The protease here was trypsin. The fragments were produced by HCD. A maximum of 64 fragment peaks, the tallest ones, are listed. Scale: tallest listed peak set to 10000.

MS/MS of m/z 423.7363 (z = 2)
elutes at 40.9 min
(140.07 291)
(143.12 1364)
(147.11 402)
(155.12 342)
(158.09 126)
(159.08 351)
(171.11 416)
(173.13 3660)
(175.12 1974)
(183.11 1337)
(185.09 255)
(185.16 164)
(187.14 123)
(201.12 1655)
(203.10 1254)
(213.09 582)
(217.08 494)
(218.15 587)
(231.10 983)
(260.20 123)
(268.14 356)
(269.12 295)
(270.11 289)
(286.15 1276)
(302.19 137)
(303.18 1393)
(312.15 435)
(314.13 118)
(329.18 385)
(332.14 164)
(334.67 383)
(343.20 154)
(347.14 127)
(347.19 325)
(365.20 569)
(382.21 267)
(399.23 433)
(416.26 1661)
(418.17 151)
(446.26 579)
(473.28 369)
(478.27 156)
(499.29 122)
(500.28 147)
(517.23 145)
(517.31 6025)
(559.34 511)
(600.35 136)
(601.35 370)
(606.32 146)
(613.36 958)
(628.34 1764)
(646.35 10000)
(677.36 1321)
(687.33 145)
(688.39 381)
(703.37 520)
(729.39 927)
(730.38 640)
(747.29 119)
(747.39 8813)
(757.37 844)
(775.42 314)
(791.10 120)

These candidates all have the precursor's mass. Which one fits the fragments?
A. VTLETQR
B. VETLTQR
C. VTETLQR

Best fit: C

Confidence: almost certain, 99%
Peak annotations:
| m/z | ion |
|---|---|
| 175.12 | y1 |
| 303.18 | y2 |
| 416.26 | y3 |
| 517.31 | y4 |
| 646.35 | y5 |
| 747.39 | y6 |
| 201.12 | b2 |
| 158.09 | y1-17 |
| 286.15 | y2-17 |
| 399.23 | y3-17 |
| 499.29 | y4-18 |
| 500.28 | y4-17 |
| 628.34 | y5-18 |
| 729.39 | y6-18 |
| 365.20 | y6-18(2+) |
| 183.11 | b2-18 |
| 312.15 | b3-18 |
| 173.13 | a2 |
| 203.10 | internal TE-28 |
| 213.09 | internal TE-18 |
| 231.10 | internal TE |
| 314.13 | internal TET-18 |
| 332.14 | internal TET |
| 343.20 | internal TLQ |